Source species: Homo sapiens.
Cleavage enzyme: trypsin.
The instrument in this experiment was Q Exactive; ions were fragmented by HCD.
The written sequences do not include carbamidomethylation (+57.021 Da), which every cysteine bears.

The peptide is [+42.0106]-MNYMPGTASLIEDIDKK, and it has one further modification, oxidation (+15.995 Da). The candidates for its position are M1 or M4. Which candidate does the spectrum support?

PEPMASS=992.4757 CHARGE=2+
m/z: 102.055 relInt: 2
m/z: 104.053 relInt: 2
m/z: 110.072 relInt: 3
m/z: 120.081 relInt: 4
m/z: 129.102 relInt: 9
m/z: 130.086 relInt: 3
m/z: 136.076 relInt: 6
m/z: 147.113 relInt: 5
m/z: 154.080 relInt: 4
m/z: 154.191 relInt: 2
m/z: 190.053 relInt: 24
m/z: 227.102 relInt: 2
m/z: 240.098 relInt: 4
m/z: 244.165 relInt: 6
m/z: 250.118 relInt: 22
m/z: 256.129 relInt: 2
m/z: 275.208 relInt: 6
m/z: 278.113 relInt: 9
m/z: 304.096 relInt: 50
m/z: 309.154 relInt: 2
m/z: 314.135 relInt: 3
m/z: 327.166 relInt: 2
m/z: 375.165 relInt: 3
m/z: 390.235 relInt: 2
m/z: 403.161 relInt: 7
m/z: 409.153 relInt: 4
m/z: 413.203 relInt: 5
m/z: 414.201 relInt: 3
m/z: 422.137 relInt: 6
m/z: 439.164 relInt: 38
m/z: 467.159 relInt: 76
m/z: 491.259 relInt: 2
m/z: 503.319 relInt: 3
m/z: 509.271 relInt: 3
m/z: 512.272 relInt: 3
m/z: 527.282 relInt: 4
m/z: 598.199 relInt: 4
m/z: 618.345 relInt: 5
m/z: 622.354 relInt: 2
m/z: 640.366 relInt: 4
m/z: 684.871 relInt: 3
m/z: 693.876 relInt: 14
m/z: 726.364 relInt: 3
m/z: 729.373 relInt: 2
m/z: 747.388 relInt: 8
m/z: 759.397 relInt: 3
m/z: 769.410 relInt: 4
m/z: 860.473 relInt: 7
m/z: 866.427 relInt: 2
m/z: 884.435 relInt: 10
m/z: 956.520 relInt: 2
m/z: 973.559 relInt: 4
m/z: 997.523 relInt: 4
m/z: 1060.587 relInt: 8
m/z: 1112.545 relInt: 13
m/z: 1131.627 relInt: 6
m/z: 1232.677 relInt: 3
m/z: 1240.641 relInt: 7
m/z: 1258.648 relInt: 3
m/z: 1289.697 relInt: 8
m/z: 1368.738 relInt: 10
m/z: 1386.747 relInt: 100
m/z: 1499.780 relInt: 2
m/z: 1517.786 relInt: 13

Supporting ion data: b1 at 190.053, b2 at 304.096 and b3 at 467.159. Fit: M1, not M4. The modification is located at M1, i.e. [+42.0106]-M[+15.9949]NYMPGTASLIEDIDKK.

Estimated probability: 0.99
Peak identities: 102.06 immonium E; 104.05 immonium M; 129.10 y1-H2O; 130.09 y1-NH3; 136.08 immonium Y; 147.11 y1; 190.05 b1; 240.10 b2-CH4SO; 250.12 internal-NY-CO; 256.13 internal-PGT; 275.21 y2; 278.11 internal-NY; 304.10 b2; 327.17 internal-PGTA; 390.24 y3; 403.16 b3-CH4SO; 409.15 internal-NYM; 414.20 internal-PGTAS; 439.16 a3; 467.16 b3; 503.32 y4; 527.28 internal-PGTASL; 598.20 b4; 618.35 y5; 684.87 y13-H2O++; 693.88 y13++; 729.37 y6-H2O; 747.39 y6; 759.40 y14++; 860.47 y7; 956.52 y8-NH3; 973.56 y8; 1060.59 y9; 1131.63 y10; 1232.68 y11; 1289.70 y12; 1368.74 y13-H2O; 1386.75 y13; 1499.78 y14-H2O; 1517.79 y14